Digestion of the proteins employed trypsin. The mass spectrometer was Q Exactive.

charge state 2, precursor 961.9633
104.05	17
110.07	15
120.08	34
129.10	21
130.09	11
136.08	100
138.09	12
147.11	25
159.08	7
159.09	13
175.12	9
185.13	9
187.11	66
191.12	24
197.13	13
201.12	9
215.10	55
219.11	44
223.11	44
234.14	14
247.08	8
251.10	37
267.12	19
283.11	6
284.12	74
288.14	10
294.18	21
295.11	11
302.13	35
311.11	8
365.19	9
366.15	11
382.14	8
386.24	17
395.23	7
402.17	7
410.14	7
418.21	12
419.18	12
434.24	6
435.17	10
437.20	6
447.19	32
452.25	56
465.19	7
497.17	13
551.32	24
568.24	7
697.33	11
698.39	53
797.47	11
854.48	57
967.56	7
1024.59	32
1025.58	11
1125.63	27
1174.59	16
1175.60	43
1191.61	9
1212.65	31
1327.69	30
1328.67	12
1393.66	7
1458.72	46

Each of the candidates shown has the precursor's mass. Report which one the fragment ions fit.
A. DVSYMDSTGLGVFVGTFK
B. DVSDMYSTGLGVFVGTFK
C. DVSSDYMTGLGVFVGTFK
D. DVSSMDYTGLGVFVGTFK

Select A (DVSYMDSTGLGVFVGTFK). Compare the matched b and y ions: 17 for A, 14 for B, 13 for C and 13 for D.

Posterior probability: 0.99
Annotated peaks:
y1: 147.11
y2: 294.18
y3: 395.23
y4: 452.25
y5: 551.32
y6: 698.39
y7: 797.47
y8: 854.48
y9: 967.56
y10: 1024.59
y11: 1125.63
y12: 1212.65
y13: 1327.69
y14: 1458.72
b2: 215.10
b3: 302.13
b4: 465.19
y1-18: 129.10
y1-17: 130.09
y4-18: 434.24
b3-18: 284.12
b4-18: 447.19
a2: 187.11
internal-TG: 159.08
internal-SY-28: 223.11
internal-SY: 251.10
internal-YM-28: 267.12
internal-YM: 295.11
internal-SYM: 382.14
internal-YMD: 410.14
internal-SYMD: 497.17
immonium M: 104.05
immonium F: 120.08
immonium Y: 136.08